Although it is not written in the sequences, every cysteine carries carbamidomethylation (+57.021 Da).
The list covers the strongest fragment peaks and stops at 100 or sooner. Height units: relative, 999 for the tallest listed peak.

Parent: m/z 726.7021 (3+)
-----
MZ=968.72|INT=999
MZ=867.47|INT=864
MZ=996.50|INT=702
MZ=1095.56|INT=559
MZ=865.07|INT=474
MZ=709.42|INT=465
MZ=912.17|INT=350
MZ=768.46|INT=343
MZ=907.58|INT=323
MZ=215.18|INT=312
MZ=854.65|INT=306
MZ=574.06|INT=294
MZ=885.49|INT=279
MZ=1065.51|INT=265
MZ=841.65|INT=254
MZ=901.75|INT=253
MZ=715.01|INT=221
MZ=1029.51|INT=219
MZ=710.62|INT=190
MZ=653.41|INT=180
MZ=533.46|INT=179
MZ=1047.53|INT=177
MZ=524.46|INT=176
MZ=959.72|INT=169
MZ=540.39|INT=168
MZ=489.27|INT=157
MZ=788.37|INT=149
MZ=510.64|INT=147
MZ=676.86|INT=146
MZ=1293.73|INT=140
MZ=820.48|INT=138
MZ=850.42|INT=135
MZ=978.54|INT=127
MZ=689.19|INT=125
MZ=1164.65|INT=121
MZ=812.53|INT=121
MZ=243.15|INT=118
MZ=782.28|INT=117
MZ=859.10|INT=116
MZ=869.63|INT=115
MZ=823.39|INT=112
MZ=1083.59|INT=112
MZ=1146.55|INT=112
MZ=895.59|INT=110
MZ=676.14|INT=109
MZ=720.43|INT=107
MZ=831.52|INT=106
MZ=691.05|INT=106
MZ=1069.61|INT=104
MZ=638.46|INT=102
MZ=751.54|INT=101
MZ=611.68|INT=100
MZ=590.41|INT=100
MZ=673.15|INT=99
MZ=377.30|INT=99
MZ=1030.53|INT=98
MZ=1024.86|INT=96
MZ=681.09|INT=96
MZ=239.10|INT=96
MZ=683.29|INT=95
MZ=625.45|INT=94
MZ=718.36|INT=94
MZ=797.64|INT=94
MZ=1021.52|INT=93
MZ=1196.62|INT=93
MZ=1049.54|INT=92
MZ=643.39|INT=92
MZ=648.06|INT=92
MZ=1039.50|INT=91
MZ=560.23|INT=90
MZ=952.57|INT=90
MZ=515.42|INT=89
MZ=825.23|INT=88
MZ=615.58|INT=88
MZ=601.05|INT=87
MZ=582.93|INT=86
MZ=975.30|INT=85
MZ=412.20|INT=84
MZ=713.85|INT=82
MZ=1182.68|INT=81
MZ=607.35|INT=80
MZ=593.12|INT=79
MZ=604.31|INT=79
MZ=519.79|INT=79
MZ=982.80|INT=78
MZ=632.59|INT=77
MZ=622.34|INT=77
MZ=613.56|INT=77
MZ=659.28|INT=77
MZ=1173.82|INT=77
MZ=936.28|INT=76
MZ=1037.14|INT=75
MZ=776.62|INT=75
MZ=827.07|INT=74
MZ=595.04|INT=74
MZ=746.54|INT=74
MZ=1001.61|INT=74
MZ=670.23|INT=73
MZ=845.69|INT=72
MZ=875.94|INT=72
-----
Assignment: EILDSRGNPTVEVDLYTEK
Posterior probability: 0.99
Modified residues: none; Molecular formula: C94H152N24O35; Calculated monoisotopic mass: 2177.0852 Da; Precursor error: -0.3 ppm; Share of listed intensity explained: 41%; Taxon: Pogona vitticeps; Neutral mass: 2177.084 Da; Order not fixed by the main ion series: E1-I2, S5-N8, T17-K19
Fragment ions: 968.72 -> y17²⁺, 867.47 -> y7, 996.50 -> y8, 1095.56 -> y9, 912.17 -> y16²⁺, 768.46 -> y6, 215.18 -> a2, 854.65 -> y15²⁺, 885.49 -> b8, 901.75 -> b16²⁺, 653.41 -> y5, 533.46 -> b10-H2O²⁺, 540.39 -> y4, 1293.73 -> y11, 850.42 -> y7-NH3, 978.54 -> y8-H2O, 1164.65 -> b11-H2O, 243.15 -> b2, 1083.59 -> b10, 377.30 -> y3, 1196.62 -> y10, 1182.68 -> b11, 845.69 -> y15-H2O²⁺

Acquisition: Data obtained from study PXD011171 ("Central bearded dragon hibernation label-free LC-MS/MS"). The sample comes from Pogona vitticeps. Proteins were digested with trypsin. The peptides were measured on Orbitrap Fusion Lumos. Expect fragment mass errors of up to 0.5 m/z.